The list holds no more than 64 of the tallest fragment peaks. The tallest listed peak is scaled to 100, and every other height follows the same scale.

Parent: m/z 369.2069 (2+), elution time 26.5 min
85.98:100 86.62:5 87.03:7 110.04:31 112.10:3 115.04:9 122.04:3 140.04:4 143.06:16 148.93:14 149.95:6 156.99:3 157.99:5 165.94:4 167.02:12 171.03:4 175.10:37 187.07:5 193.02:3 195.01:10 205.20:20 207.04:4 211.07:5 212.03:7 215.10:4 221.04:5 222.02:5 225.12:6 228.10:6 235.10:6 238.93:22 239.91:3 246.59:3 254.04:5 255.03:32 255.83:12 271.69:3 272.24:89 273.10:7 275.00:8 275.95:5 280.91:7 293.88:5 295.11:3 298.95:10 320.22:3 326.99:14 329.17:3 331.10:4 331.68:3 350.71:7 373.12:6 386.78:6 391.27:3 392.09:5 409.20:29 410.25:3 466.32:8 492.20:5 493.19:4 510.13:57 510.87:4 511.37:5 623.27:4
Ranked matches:
1. GGLTHPR	0.98
Chemical formula: C31H52N12O9; Calculated monoisotopic mass: 736.3980 Da; Mass error: +1.7 ppm; Share of listed intensity explained: 51%; Cleavages seen: 5 of 6; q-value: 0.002; Observed mass: 736.399 Da; Termini: one end was not made by the enzyme; Stretches of unproven order: none
Ions assigned: 85.98 [imm. L/I]; 272.24 [y2]; 510.13 [y4]; 175.10 [y1]; 110.04 [imm. H]; 409.20 [y3]; 115.04 [b2]; 466.32 [b5]; 228.10 [b3]; 623.27 [y5]; 410.25 [y3 M+1]; 329.17 [b4]

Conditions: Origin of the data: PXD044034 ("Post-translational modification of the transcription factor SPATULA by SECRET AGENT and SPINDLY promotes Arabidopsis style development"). The sample material stems from Arabidopsis thaliana. Experimental condition: material: inflorescence. Peptides were produced with trypsin as the protease. The mass spectrometer used was Orbitrap Fusion, with HCD as the fragmentation method. Fragments were measured at unit resolution, so match them within 0.5 m/z.